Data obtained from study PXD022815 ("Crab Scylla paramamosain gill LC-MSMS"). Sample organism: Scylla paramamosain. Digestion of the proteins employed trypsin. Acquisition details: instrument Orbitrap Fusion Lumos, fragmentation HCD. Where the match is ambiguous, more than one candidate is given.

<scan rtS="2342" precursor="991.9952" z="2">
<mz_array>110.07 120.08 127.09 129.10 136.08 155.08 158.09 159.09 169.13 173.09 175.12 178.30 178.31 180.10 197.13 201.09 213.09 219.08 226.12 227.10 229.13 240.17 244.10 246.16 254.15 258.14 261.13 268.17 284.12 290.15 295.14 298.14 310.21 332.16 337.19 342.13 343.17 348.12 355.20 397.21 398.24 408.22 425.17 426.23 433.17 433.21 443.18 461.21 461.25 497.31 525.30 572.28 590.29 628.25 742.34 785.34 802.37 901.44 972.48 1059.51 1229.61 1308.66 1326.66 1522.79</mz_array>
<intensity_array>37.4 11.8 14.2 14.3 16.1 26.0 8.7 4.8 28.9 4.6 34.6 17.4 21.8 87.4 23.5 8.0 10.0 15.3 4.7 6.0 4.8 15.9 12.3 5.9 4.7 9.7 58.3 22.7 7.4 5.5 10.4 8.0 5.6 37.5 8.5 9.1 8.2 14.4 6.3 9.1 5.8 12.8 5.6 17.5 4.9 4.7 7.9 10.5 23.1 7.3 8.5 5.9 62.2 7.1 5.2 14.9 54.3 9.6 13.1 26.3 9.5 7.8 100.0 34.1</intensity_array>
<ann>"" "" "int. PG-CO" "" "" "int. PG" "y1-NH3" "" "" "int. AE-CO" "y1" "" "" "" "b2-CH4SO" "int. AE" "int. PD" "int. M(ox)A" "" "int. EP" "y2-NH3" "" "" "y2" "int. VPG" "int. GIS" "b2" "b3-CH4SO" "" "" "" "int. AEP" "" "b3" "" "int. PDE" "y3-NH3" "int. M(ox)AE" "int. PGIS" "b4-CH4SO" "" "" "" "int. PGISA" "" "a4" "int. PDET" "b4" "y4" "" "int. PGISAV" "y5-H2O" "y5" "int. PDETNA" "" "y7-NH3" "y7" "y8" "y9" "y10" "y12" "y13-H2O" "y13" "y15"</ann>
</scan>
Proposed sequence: LM(ox)AEPVPGISAVPDETNAR
Probability correct: 99%
Close rivals: none found
PTMs: oxidation on M2
Chemical formula: C84H139N23O30S
Precursor error: -1.0 ppm
Matched intensity: 69%
Cleavages seen: 13 of 18
From protein: UBC core domain-containing protein (O3P69_007865, A0AAW0SIA7)
Residues: 16-34
Protein's organism: Scylla paramamosain